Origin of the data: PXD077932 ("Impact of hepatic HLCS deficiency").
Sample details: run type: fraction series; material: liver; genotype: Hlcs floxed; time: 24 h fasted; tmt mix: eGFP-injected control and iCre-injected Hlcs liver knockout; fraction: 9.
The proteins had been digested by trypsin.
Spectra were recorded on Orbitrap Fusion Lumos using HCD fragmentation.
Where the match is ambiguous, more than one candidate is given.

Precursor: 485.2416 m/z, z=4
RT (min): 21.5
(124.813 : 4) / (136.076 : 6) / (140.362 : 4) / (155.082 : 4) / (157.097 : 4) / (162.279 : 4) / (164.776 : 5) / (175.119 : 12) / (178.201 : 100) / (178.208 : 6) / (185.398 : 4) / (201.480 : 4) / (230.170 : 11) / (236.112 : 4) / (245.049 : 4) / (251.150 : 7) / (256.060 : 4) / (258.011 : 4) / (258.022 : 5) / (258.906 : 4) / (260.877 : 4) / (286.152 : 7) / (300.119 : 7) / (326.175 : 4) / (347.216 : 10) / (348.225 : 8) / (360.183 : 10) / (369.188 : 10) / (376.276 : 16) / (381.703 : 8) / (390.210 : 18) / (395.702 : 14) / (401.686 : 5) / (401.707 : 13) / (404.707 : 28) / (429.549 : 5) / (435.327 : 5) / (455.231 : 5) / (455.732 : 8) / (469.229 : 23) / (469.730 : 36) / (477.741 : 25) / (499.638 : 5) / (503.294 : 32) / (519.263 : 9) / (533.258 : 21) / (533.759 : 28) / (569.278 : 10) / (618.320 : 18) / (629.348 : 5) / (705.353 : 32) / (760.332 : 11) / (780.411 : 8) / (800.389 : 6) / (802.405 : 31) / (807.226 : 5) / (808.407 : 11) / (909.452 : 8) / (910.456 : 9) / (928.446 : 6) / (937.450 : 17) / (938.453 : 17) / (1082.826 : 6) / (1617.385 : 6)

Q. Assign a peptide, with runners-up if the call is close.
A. HLRDQSAEQAPSDLSQR
Estimated confidence: near certain, 99%

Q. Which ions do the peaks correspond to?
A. y6 705.353, y4 503.294, y7 802.405, b7 2+ 404.707, b9 2+ isotope 533.759, b8 2+ 469.229, b9 2+ 533.258, y5 618.320, y3 390.210, b8 isotope 938.453, b8 937.450, b7-H2O 2+ 395.702, y7 2+ 401.707, y1 175.119, b7 808.407, b6-H2O 2+ 360.183, b6 2+ 369.188, a8 isotope 910.456, a8 909.452, a7 780.411, y2-NH3 286.152, b2 251.150, int PSD 300.119

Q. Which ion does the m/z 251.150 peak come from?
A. The peak at m/z 251.150 is assigned to b2, which represents the first 2 residues (HL), charge 1+.